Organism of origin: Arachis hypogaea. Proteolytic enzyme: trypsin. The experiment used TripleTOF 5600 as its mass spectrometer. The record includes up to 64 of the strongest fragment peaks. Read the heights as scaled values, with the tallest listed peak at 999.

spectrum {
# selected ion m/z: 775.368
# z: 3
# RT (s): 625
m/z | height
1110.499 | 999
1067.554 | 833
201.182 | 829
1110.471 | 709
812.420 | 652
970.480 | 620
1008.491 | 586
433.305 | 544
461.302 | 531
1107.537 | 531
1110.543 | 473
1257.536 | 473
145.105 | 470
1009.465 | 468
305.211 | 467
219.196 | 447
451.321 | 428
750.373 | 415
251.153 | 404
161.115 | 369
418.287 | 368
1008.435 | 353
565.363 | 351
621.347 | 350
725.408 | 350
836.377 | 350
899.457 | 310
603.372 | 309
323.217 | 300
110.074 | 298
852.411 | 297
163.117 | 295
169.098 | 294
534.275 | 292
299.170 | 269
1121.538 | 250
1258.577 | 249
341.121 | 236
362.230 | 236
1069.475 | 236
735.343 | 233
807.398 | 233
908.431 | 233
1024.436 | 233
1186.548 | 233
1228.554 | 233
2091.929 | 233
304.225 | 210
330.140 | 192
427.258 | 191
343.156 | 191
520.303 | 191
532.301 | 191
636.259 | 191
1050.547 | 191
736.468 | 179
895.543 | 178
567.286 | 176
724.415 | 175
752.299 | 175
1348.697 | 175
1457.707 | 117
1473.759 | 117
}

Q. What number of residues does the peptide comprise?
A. 16 residues.

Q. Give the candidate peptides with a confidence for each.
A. (+304.21)-GVC(+57.02)ETGSDFPASSC(+57.02)NK(+304.21)
Confidence: 0.98

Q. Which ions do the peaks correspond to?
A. 305.21 cleaved tag | 362.23 b1 | 433.31 a2 | 451.32 y1 | 461.30 b2 | 534.28 y7^2 | 565.36 y2 | 750.37 b4 | 812.42 y4 | 852.41 y13^2 | 899.46 y5 | 908.43 b6 | 970.48 y6 | 1067.55 y7 | 1110.50 b8

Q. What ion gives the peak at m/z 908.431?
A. m/z 908.431 is identified as b6, representing the first 6 residues (GVCETG), charge 1+.